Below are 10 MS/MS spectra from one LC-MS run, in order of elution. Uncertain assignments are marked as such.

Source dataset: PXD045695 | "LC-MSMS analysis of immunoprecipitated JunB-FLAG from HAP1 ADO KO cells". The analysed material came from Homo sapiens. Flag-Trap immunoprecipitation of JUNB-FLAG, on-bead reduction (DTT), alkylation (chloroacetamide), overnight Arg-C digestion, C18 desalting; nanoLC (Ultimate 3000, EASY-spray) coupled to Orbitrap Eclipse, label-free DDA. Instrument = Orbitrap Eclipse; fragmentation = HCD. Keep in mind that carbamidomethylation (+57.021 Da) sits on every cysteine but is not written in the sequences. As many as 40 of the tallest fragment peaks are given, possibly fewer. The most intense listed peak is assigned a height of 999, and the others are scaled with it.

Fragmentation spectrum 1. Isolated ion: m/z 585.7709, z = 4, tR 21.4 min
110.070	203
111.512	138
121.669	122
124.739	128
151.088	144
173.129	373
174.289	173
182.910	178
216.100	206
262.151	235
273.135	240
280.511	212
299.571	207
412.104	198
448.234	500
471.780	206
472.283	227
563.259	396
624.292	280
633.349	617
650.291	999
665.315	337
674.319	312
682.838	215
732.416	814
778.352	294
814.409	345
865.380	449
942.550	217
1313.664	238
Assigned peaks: 650.291 -> y5, 448.234 -> y3, 865.380 -> y7, 563.259 -> y4, 665.315 -> b11-H2O²⁺, 674.319 -> b11²⁺, 778.352 -> y6, 273.135 -> a2, 262.151 -> y2, 216.100 -> QS internal
Top hit: NWKERQSETSTQSQSDWSR (prob. 0.90)

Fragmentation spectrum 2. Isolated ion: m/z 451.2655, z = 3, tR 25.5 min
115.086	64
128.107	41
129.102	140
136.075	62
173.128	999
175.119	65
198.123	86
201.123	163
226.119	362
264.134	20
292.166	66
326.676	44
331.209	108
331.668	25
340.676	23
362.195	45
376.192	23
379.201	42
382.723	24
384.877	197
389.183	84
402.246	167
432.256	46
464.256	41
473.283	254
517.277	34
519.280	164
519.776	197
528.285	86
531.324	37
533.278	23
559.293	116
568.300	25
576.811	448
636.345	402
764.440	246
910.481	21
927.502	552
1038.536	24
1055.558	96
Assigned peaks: 636.345 -> b6, 175.119 -> y1, 432.256 -> y4, 531.324 -> y5
Top hit: HGLQSLGKVGISR (prob. 0.90)
Further peaks fit a co-eluting peptide: TVPQYKYAAGVR (3+), giving 201.123 -> b2, 331.209 -> y3, 402.246 -> y4, 473.283 -> y5, 764.440 -> y7, 927.502 -> y8, 1055.558 -> y9

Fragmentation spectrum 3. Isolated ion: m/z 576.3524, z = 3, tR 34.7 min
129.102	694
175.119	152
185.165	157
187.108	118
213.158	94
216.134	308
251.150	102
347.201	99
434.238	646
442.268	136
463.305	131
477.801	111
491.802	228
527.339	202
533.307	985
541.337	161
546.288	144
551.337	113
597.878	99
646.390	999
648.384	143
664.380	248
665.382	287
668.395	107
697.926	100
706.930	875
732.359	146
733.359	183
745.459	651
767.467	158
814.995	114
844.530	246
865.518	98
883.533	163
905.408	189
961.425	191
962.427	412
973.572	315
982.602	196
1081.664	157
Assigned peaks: 646.390 -> y6, 745.459 -> y7, 491.802 -> b9²⁺, 982.602 -> b9, 883.533 -> y9-H2O, 541.337 -> b10²⁺, 1081.664 -> b10, 175.119 -> y1, 697.926 -> b13²⁺
Top hit: RFPQALIVGVKKGGTR (prob. 0.35)

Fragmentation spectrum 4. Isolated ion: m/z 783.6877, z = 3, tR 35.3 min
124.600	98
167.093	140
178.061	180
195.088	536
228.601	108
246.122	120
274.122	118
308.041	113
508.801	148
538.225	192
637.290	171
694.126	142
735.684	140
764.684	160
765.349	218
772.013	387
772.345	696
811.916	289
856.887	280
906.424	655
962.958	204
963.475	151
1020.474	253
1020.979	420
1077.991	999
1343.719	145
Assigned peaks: 1077.991 -> y17²⁺, 906.424 -> y14²⁺, 195.088 -> b2, 1020.979 -> y16²⁺ 13C, 856.887 -> y13²⁺, 1020.474 -> y16²⁺, 962.958 -> y15²⁺, 538.225 -> b5, 637.290 -> b6, 764.684 -> y18³⁺, 167.093 -> a2
Top hit: GHDDIVNFERQEQEGEQYR (prob. 0.90)

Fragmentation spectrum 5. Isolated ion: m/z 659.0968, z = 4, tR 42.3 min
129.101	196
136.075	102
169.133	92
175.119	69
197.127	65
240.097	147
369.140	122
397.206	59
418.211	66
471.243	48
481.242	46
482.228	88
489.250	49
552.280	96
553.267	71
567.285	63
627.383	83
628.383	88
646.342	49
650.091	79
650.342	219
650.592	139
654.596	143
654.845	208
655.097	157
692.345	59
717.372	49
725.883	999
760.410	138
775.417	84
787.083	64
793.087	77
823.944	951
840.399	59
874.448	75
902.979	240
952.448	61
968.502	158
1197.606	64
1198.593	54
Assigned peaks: 725.883 -> y13²⁺, 823.944 -> y15²⁺, 902.979 -> y17²⁺, 654.845 -> precursor-NH3⁴⁺, 968.502 -> y18²⁺, 655.097 -> precursor-NH3⁴⁺ 13C, 240.097 -> b2-NH3, 654.596 -> precursor-H2O⁴⁺, 760.410 -> y7, 369.140 -> b3-NH3, 552.280 -> b5-H2O, 169.133 -> PV-CO internal, 482.228 -> b4-NH3, 775.417 -> y14²⁺, 793.087 -> y22³⁺, 553.267 -> b5-NH3, 175.119 -> y1, 418.211 -> KMGT internal, 197.127 -> PV internal, 1197.606 -> y11, 717.372 -> y13-NH3²⁺, 481.242 -> b4-H2O
Top hit: QQEIAKMGTPVPRPPQDMGQIGVR (prob. 0.90)

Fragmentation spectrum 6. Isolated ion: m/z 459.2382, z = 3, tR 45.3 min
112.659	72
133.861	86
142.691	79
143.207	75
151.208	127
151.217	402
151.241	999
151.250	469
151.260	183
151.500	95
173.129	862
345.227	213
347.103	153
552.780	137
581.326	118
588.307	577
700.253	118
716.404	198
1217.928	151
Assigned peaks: 173.129 -> a2, 588.307 -> y5, 345.227 -> y3, 716.404 -> y6, 347.103 -> ADC internal, 552.780 -> y9²⁺
Top hit: SLADCIKQDIGR (prob. 0.90)

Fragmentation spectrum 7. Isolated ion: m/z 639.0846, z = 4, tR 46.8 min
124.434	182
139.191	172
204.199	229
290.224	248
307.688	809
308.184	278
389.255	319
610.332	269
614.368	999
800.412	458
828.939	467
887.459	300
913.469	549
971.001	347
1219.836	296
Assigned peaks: 614.368 -> y5, 307.688 -> y5²⁺, 913.469 -> b18²⁺, 828.939 -> y14²⁺, 800.412 -> b16²⁺, 389.255 -> y3
Top hit: AGAEAAKNALNGIRFDPENPQTLR (prob. 0.60)

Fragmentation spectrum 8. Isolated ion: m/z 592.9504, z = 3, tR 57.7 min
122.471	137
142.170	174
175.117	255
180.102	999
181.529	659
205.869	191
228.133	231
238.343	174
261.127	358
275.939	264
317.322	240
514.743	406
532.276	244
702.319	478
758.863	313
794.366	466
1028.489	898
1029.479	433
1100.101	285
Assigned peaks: 1028.489 -> y8, 702.319 -> y11²⁺, 794.366 -> y6, 514.743 -> y8²⁺, 261.127 -> b2, 758.863 -> y12²⁺, 175.117 -> y1, 532.276 -> y4, 228.133 -> IN internal
Top hit: IM[+15.9949]INFNPHFDLEDR (prob. 0.90)

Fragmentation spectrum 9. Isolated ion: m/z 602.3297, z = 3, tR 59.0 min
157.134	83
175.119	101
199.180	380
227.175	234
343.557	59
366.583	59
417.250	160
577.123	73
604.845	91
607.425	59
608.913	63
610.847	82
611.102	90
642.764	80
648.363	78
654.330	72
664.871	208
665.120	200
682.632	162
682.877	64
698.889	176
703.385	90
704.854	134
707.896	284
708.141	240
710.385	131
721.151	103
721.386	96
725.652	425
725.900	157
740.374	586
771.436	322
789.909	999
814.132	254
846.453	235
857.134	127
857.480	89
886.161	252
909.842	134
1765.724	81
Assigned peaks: 789.909 -> y14²⁺, 740.374 -> y13²⁺, 199.180 -> a2, 846.453 -> y15²⁺, 227.175 -> b2, 417.250 -> y3, 704.854 -> y12²⁺, 175.119 -> y1, 654.330 -> y11²⁺
Top hit: ILVATNLFGRGMDIER (prob. 0.90)

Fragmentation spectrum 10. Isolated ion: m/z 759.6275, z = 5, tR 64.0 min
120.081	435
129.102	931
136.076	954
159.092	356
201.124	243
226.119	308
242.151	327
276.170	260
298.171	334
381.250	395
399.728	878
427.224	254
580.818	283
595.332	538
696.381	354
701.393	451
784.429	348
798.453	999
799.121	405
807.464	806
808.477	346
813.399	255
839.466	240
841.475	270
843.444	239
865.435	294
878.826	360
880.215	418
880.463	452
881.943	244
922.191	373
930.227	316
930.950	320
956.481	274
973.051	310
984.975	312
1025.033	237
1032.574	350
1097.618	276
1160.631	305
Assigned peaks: 798.453 -> y8, 399.728 -> y8²⁺, 807.464 -> b8, 701.393 -> y7, 381.250 -> b4, 878.826 -> y25³⁺, 1032.574 -> b10, 1160.631 -> b11, 276.170 -> y2
Top hit: VPLAPITDPQQLQLSPLKGLSLVDKENTPPALSGTR (prob. 0.60)